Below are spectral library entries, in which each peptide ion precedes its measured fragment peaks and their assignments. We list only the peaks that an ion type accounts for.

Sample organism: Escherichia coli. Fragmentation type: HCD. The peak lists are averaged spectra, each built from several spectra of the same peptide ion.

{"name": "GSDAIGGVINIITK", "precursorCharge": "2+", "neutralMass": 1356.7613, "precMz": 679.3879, "peak_list": {"145.061": [13, "b2"], "242.077": [46, "b3-H2O"], "248.160": [16, "y2"], "260.087": [83, "b3"], "303.129": [39, "a4"], "313.114": [14, "b4-H2O"], "331.124": [90, "b4"], "361.244": [19, "y3"], "588.371": [14, "y5"], "701.456": [17, "y6"], "857.545": [20, "y8"], "914.566": [100, "y9"], "1027.650": [23, "y10"]}}
Assignment confidence: confident

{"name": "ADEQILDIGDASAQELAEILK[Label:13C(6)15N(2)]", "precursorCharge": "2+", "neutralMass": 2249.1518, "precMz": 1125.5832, "peak_list": {"101.071": [51, "imm. Q"], "102.055": [36, "imm. E"], "137.116": [36, "y1-H2O"], "155.127": [34, "y1"], "187.071": [89, "b2"], "268.210": [31, "y2"], "316.113": [70, "b3"], "373.134": [63, "DEQ internal"], "426.161": [23, "b4-H2O"], "444.171": [100, "b4"], "510.336": [27, "y4"], "529.261": [29, "a5"], "557.255": [51, "b5"], "581.373": [36, "y5"], "694.457": [24, "y6"], "1352.712": [26, "y13"]}}
Assignment confidence: confident